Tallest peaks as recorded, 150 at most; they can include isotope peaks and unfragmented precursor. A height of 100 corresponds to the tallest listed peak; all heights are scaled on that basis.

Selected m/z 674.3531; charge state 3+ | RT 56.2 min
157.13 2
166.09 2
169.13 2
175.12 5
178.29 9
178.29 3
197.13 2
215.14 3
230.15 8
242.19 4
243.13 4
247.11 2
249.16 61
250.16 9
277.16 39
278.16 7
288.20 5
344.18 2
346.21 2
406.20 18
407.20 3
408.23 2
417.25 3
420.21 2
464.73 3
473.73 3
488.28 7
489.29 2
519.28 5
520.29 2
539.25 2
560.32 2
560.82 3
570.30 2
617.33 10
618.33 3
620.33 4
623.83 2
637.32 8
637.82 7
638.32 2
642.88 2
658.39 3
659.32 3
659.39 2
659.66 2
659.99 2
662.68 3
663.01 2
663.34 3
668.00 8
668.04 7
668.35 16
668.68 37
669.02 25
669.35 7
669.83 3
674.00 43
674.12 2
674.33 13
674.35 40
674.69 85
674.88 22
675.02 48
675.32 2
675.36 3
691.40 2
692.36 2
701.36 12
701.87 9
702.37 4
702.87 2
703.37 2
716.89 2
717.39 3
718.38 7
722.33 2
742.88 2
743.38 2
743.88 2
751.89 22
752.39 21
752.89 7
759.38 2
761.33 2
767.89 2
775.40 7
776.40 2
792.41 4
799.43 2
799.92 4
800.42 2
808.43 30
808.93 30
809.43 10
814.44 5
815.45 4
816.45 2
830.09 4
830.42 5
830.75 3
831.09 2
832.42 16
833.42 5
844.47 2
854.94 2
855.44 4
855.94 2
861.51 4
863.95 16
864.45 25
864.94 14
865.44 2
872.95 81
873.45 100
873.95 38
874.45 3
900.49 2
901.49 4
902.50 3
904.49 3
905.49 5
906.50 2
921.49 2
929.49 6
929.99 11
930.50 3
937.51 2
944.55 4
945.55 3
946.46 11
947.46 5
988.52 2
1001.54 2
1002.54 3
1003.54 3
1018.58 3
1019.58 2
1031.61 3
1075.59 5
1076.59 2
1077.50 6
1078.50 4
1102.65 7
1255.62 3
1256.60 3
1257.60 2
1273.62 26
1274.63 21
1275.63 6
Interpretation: YLELTKPVMNGGTEAELR
Match confidence: confident
Molecular formula: C88H145N23O29S; Error: +3.7 ppm; Matched intensity: 81%; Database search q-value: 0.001; Specificity: one end was not made by the enzyme; Residues the ladder does not order: P7-V8
Assignments:
169.13	internal PV-CO
175.12	y1
197.13	internal PV
215.14	internal LT
230.15	internal TK
243.13	internal LE
249.16	a2
250.16	a2 M+1
277.16	b2
278.16	b2 M+1
288.20	y2
344.18	internal ELT
406.20	b3
407.20	b3 M+1
417.25	y3
464.73	y9-H2O++
473.73	y9++
488.28	y4
489.29	y4 M+1
519.28	b4
520.29	b4 M+1
539.25	y10++
617.33	y5
618.33	y5 M+1
620.33	b5
623.83	b11++
637.32	y12++
637.82	y12++ M+1
638.32	y12++ M+2
668.35	p-H2O+++
668.68	p-NH3+++
669.02	p-NH3+++ M+1
669.35	p-NH3+++ M+2
674.35	p+++
674.69	p+++ M+1
675.02	p+++ M+2
675.36	p+++ M+3
692.36	y13-H2O++
701.36	y13++
701.87	y13++ M+1
702.37	y13++ M+2
702.87	y13++ M+3
718.38	y6
742.88	y14-H2O++
743.38	y14-NH3++
743.88	y14-NH3++ M+1
751.89	y14++
752.39	y14++ M+1
752.89	y14++ M+2
775.40	y7
776.40	y7 M+1
799.43	y15-H2O++
799.92	y15-NH3++
800.42	y15-NH3++ M+1
808.43	y15++
808.93	y15++ M+1
809.43	y15++ M+2
832.42	y8
833.42	y8 M+1
863.95	y16-H2O++
864.45	y16-NH3++
864.94	y16-NH3++ M+1
865.44	y16-NH3++ M+2
872.95	y16++
873.45	y16++ M+1
873.95	y16++ M+2
874.45	y16++ M+3
929.49	y17++
929.99	y17++ M+1
930.50	y17++ M+2
944.55	b8
945.55	b8 M+1
946.46	y9
947.46	y9 M+1
1075.59	b9
1076.59	b9 M+1
1077.50	y10
1078.50	y10 M+1
1255.62	y12-H2O
1256.60	y12-NH3
1257.60	y12-NH3 M+1
1273.62	y12
1274.63	y12 M+1
1275.63	y12 M+2

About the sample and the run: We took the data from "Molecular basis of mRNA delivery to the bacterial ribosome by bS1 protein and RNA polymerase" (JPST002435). Sample organism: Escherichia coli. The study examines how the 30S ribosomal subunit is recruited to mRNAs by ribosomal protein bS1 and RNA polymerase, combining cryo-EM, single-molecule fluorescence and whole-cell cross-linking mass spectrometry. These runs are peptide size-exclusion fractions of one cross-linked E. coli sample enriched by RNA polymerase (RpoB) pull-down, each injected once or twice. Recorded for this sample: fraction: peptide SEC fraction 9. The peptides come from proteins digested with trypsin. Precursors were fragmented using HCD; instrument: Orbitrap Fusion Lumos.